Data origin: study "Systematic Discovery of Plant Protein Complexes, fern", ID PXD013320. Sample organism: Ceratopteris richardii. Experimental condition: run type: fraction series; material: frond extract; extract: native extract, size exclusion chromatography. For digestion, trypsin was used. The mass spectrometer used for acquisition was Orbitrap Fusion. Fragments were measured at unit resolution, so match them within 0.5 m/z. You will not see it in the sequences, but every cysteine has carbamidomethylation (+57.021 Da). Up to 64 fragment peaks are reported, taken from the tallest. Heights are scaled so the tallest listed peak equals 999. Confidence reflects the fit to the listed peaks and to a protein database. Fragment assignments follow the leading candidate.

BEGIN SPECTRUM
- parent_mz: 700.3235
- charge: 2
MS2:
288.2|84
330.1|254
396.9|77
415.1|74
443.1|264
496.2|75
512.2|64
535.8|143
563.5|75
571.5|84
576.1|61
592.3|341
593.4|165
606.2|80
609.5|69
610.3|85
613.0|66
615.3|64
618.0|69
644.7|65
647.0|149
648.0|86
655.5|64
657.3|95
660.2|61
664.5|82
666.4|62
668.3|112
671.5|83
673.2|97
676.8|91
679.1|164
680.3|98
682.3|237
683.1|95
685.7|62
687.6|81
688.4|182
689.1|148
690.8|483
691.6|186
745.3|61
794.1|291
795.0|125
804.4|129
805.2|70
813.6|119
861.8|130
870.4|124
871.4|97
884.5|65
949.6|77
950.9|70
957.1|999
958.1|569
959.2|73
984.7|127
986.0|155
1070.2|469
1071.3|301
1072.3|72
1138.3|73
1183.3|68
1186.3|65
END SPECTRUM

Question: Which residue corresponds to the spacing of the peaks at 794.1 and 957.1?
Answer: Subtraction gives 163.0, which matches the residue mass of tyrosine (Y) (163.1).

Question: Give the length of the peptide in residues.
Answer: Its length is 11 residues.

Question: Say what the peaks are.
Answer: 288.2 [y2 +IR]; 647.0 [y5 +DDE]; 794.1 [y6 +M[Oxidation]]; 957.1 [y7 +Y]; 1070.2 [y8 +I]; 535.8 [y8²⁺]; 1183.3 [y9 +I]; 592.3 [y9²⁺]; 330.1 [b3 +TDI]; 443.1 [b4 +I]; 606.2 [b5 +Y]; 415.1 [a4]; 690.8 [p-H2O²⁺]; 795.0 [y6 M+1]; 958.1 [y7 M+1]; 1071.3 [y8 M+1]

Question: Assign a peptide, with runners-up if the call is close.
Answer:
* TDIIYM[Oxidation]DDEIR 99%

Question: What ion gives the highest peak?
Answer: m/z 957.1 corresponds to y7, i.e. the last 7 residues (YMDDEIR), charge 1+.

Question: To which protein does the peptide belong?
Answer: Plastid lipid-associated protein/fibrillin conserved domain-containing protein (KP509_27G066900, A0A8T2RIM3), residues 279 to 289.

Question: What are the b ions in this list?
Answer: b3, b4 and b5.

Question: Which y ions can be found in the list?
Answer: y2, y5, y6, y7, y8 and y9.